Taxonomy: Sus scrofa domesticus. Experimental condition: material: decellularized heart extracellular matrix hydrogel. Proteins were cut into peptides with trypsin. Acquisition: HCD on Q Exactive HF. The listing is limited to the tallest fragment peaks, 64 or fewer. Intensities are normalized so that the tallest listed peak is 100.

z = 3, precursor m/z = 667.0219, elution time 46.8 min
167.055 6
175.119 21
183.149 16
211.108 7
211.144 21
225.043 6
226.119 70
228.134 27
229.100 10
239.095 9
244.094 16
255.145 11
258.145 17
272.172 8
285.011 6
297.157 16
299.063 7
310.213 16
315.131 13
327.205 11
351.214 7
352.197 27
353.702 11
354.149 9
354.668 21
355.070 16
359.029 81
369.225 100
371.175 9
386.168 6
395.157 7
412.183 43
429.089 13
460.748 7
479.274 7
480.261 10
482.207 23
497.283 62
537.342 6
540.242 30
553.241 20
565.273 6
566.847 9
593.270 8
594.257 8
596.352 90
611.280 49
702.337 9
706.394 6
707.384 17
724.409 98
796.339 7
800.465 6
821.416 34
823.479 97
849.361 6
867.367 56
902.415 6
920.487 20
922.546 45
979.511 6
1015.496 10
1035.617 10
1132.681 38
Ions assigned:
y_1	175.119
y_2	272.172
y_3	369.225
y_4	497.283
y_5	596.352
y_6	724.409
y_7	823.479
y_8	922.546
y_10	1132.681
y_10²⁺	566.847
b_3	354.149
b_4	482.207
b_5	553.241
b_8	867.367
y_2-NH3	255.145
y_3-H2O	351.214
y_3-NH3	352.197
y_4-H2O	479.274
y_4-NH3	480.261
y_6-NH3	707.384
b_8-H2O	849.361
a_2	229.100
int LP-CO	183.149
int LP	211.144
int PQ	226.119
int VQ	228.134
int DQ	244.094
int PQA	297.157
int PLV	310.213
int QAD	315.131
int VVQ	327.205
int ADQA	386.168
int PQAD	412.183
int PLVVQ	537.342
int PQADQ	540.242
int PQADQA	611.280
Proposed sequence: C[+39.9949]LPQADQAPLVVQVQPPR - 0.70